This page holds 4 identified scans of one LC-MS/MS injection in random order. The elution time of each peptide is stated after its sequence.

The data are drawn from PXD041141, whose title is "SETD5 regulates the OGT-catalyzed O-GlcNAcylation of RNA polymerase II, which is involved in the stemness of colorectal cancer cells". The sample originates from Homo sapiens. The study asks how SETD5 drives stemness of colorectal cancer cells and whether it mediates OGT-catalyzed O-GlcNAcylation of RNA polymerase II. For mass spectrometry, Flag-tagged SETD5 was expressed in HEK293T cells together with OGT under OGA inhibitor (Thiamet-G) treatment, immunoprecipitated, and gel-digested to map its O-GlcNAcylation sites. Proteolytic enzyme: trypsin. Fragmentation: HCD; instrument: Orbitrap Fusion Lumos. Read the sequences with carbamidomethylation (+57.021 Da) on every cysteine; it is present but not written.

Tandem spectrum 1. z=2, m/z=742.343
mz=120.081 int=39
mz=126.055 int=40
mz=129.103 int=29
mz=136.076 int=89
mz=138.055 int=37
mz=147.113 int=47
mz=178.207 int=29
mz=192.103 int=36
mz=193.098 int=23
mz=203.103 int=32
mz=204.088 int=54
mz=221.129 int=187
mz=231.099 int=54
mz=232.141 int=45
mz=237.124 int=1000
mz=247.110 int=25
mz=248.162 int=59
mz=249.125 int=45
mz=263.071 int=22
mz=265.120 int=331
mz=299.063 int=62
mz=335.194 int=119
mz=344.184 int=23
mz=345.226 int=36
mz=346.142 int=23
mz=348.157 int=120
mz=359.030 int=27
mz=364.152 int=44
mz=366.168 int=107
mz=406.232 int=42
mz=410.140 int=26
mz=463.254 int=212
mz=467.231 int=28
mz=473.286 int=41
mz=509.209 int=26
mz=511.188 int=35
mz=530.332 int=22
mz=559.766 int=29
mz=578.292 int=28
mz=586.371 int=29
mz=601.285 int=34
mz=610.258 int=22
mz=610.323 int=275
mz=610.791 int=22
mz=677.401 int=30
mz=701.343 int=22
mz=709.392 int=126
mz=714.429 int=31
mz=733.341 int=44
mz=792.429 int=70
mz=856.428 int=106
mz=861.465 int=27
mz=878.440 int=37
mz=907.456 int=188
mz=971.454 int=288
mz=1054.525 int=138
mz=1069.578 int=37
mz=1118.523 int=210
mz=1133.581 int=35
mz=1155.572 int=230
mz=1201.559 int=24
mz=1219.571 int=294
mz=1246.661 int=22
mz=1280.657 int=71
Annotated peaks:
y1+	147.113
y2+	248.162
y3+	335.194
y4+	406.232
y5+	463.254
y6+	610.323
y7+	709.392
y8+	856.428
y9+	971.454
y10+	1118.523
y10++	559.766
y11+	1219.571
b2+	265.120
b3+	366.168
y1-H2O+	129.103
y8-CH4SO+	792.429
y9-CH4SO+	907.456
y10-CH4SO+	1054.525
y11-CH4SO+	1155.572
y11-H2O+	1201.559
y11-H2O++	601.285
b2-H2O+	247.110
b3-H2O+	348.157
b5-H2O+	610.258
a2+	237.124
precursor-H2O++	733.341
TF-CO internal	221.129
TF internal	249.125
DM[Oxidation] internal	263.071
TFD-H2O internal	346.142
TFD internal	364.152
FDM[Oxidation] internal	410.140
FDM[Oxidation]V internal	509.209
TFDM[Oxidation] internal	511.188
immonium F	120.081
immonium Y	136.076
Sequence: TYTFDM[Oxidation]VFGASTK [99%]
Recorded at 34.6 min

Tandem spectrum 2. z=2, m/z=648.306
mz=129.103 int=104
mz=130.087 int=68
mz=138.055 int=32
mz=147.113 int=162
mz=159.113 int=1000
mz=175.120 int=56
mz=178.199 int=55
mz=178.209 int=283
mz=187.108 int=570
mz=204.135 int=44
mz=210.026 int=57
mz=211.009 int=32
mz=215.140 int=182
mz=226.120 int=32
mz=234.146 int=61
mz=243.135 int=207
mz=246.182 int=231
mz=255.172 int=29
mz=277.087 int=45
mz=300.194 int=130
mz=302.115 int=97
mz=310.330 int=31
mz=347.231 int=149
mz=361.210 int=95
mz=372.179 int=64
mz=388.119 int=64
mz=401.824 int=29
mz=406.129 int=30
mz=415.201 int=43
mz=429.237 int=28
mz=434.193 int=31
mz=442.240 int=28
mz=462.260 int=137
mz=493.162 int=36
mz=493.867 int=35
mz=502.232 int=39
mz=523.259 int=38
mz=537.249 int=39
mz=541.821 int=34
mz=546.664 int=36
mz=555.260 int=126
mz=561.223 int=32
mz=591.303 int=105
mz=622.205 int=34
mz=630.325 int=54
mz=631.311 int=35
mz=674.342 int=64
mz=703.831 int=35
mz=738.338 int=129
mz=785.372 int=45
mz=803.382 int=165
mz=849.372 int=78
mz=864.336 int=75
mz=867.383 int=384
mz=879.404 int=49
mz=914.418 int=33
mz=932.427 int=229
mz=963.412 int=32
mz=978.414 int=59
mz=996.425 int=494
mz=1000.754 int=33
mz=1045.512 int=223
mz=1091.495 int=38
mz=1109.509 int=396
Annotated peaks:
y1+	147.113
y2+	246.182
y3+	361.210
y4+	462.260
y5+	591.303
y6+	738.338
y7+	867.383
y7++	434.193
y8+	996.425
y9+	1109.509
y9++	555.260
b2+	187.108
b3+	300.194
b4+	429.237
y1-H2O+	129.103
y1-NH3+	130.087
y6-CH4SO+	674.342
y7-CH4SO+	803.382
y7-H2O+	849.372
y8-CH4SO+	932.427
y8-H2O+	978.414
y9-CH4SO+	1045.512
y9-H2O+	1091.495
y9-CH4SO++	523.259
a2+	159.113
LE-CO internal	215.140
LE internal	243.135
EM[Oxidation] internal	277.087
LEE internal	372.179
EEM[Oxidation]-H2O internal	388.119
EEM[Oxidation] internal	406.129
M[Oxidation]ETD internal	493.162
Sequence: SVLEEM[Oxidation]ETDVK [99%]
Recorded at 17.6 min

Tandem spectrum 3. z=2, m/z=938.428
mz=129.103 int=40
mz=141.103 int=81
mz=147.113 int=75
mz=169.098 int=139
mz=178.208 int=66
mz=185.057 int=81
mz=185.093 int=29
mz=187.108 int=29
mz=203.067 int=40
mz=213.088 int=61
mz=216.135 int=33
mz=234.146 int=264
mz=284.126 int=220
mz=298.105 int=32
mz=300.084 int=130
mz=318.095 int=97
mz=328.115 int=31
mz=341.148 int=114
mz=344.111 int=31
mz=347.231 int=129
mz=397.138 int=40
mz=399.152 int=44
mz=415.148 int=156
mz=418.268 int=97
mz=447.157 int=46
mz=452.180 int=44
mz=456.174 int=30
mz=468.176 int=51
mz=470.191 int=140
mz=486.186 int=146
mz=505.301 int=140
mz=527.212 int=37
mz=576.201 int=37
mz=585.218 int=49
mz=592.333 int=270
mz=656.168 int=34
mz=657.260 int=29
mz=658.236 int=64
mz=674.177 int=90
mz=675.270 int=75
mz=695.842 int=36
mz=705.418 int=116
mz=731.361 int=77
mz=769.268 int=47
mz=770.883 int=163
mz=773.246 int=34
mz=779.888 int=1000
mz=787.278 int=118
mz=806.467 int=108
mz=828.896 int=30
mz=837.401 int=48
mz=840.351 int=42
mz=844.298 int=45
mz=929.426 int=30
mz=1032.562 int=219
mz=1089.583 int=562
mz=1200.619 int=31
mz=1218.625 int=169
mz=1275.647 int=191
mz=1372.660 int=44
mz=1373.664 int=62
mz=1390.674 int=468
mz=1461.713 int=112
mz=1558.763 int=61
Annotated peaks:
y1+	147.113
y2+	234.146
y3+	347.231
y4+	418.268
y5+	505.301
y6+	592.333
y7+	705.418
y8+	806.467
y10+	1032.562
y11+	1089.583
y12+	1218.625
y13+	1275.647
y14+	1390.674
y14++	695.842
y15+	1461.713
y15++	731.361
y16+	1558.763
y16++	779.888
y17++	837.401
b2+	203.067
b3+	318.095
b4+	415.148
b5+	486.186
b7+	658.236
b8+	787.278
b9+	844.298
y1-H2O+	129.103
y2-H2O+	216.135
y12-H2O+	1200.619
y14-H2O+	1372.660
y16-H2O++	770.883
b2-H2O+	185.057
b3-H2O+	300.084
b4-H2O+	397.138
b5-H2O+	468.176
b8-H2O+	769.268
precursor-H2O++	929.426
PA-CO internal	141.103
PA internal	169.098
DP-CO internal	185.093
DP internal	213.088
DPA internal	284.126
PADG internal	341.148
DPAD internal	399.152
PADGE internal	470.191
PADGEG internal	527.212
y14-H2O+ isotope	1373.664
Sequence: DSDPADGEGPETLSSALSK [99%]
Recorded at 29.6 min

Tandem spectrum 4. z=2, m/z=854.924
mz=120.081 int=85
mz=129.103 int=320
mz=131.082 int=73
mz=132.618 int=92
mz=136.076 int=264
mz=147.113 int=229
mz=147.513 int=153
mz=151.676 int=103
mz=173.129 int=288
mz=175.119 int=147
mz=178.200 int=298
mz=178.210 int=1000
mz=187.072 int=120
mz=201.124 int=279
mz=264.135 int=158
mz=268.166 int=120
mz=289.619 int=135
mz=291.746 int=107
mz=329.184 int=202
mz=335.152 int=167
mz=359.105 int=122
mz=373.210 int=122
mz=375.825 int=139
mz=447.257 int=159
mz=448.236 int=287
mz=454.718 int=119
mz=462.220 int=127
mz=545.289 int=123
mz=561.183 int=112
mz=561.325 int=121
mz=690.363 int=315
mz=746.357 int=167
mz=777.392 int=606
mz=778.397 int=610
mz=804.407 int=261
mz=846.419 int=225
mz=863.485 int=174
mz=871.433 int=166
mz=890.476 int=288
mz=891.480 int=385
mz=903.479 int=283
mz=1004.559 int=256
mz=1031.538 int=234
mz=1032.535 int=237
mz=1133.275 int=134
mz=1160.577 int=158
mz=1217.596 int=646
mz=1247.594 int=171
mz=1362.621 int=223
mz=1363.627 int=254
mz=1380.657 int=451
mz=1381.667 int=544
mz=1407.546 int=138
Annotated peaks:
y1+	175.119
y2+	335.152
y3+	448.236
y4+	561.325
y5+	690.363
y6+	804.407
y7+	903.479
y8+	1031.538
y9+	1160.577
y10+	1217.596
y11+	1380.657
b2+	201.124
b3+	329.184
y11-NH3+	1363.627
y12-NH3++	746.357
a2+	173.129
precursor-NH3++	846.419
immonium Y	136.076
y8+ isotope	1032.535
y11+ isotope	1381.667
Sequence: SLQYGEQVNEILCR [99%]
Recorded at 34.3 min